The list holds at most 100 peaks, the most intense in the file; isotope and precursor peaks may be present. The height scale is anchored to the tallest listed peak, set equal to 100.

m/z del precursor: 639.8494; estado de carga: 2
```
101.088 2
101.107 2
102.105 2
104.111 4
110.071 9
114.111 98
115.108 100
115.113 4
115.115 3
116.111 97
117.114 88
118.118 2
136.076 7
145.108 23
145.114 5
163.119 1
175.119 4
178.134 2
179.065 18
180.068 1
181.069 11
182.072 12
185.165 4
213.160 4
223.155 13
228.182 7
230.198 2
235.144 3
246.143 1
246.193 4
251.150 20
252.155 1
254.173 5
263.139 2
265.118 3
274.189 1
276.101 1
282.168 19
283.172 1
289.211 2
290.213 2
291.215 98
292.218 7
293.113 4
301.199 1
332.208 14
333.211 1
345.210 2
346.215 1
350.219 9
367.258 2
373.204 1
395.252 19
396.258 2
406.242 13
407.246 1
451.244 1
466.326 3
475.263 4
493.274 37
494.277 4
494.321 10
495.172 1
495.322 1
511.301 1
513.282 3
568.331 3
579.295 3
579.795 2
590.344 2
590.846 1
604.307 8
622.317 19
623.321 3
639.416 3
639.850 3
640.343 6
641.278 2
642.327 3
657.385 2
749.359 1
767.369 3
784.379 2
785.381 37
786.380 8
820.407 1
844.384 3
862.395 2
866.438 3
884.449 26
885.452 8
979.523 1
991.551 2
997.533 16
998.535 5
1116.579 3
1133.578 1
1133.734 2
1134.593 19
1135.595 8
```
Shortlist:
1. (itraq4)-HLVYESDK(itraq4)	0.99
Modified residues: an iTRAQ 4-plex tag on the N-terminus and an iTRAQ 4-plex tag on K8
Formula: C52[13C]6H91N13[15N]2O17
Precursor error: -1.3 ppm
Backbone bonds with an ion: 7 of 7
Neutral mass: 1277.684 Da
Residues the ladder does not order: none
Marked peaks: 291.215 is y1; 406.242 is y2; 493.274 is y3; 622.317 is y4; 785.381 is y5; 884.449 is y6; 997.533 is y7; 282.168 is b1; 395.252 is b2; 494.321 is b3; 657.385 is b4; 274.189 is y1-NH3; 475.263 is y3-H2O; 604.307 is y4-H2O; 767.369 is y5-H2O; 866.438 is y6-H2O; 979.523 is y7-H2O; 254.173 is a1; 367.258 is a2; 466.326 is a3; 639.850 is p^2; 185.165 is int LV-CO; 213.160 is int LV; 235.144 is int VY-CO; 263.139 is int VY; 265.118 is int YE-CO; 293.113 is int YE; 495.172 is int YESD; 110.071 is Imm-H; 136.076 is Imm-Y; 145.108 is whole tag; 114.111 is tag reporter; 115.108 is tag reporter; 115.113 is tag reporter; 115.115 is tag reporter; 116.111 is tag reporter; 117.114 is tag reporter; 118.118 is tag reporter iso1; 283.172 is b1 iso1; 292.218 is y1 iso1; 396.258 is b2 iso1; 407.246 is y2 iso1; 494.277 is y3 iso1; 495.322 is b3 iso1; 623.321 is y4 iso1; 786.380 is y5 iso1; 885.452 is y6 iso1; 998.535 is y7 iso1

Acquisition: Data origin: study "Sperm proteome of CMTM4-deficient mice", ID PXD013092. Organism(s): Mus musculus. Experimental condition: material: sperm; itraq mix: Cmtm4 knockout and wild type. The enzyme used for digestion was trypsin. Spectra were acquired on Q Exactive.